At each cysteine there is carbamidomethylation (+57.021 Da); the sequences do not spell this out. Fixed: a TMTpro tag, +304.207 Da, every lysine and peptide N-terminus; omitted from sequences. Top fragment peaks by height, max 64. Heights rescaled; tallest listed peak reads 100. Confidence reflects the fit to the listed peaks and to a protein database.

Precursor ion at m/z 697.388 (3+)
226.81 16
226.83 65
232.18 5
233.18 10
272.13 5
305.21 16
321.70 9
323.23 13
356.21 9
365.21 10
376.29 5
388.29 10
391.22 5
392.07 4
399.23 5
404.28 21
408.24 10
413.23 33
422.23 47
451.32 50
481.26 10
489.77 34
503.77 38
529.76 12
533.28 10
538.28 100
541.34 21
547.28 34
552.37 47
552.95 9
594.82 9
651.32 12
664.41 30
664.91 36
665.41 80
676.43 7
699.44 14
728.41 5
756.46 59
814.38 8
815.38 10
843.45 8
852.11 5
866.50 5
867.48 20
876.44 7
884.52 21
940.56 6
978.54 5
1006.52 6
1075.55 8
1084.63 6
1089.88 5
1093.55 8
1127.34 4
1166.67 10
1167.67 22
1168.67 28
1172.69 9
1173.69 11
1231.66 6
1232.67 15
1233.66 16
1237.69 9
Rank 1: VHTSNYSIQGFTK - 0.99
Formula: C82[13C]14H150N20[15N]4O27
Calculated mass: 2089.1453 Da
Matched intensity: 52%
Backbone bonds with an ion: 12 of 12
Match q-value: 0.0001
Measured neutral mass: 2089.142 Da
Peak annotations: {"b7-H2O++": 538.28, "y4+": 756.46, "y1+": 451.32, "y2+": 552.37, "b5++": 422.23, "b6++": 503.77, "b7++": 547.28, "b5-H2O++": 413.23, "b2+": 541.34, "y5+": 884.52, "b1+": 404.28, "y5-NH3+": 867.48, "cleaved tag": 305.21, "y3+": 699.44, "b4++": 365.21, "b8-H2O++": 594.82, "b3++": 321.70, "b4-H2O++": 356.21, "b7-H2O+": 1075.55, "b5+": 843.45, "b7+": 1093.55, "b6+": 1006.52, "y7+": 1084.63, "y5-H2O+": 866.50, "a1+": 376.29, "a6+": 978.54}

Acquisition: The digesting enzyme was trypsin. Instrument | Orbitrap Fusion Lumos.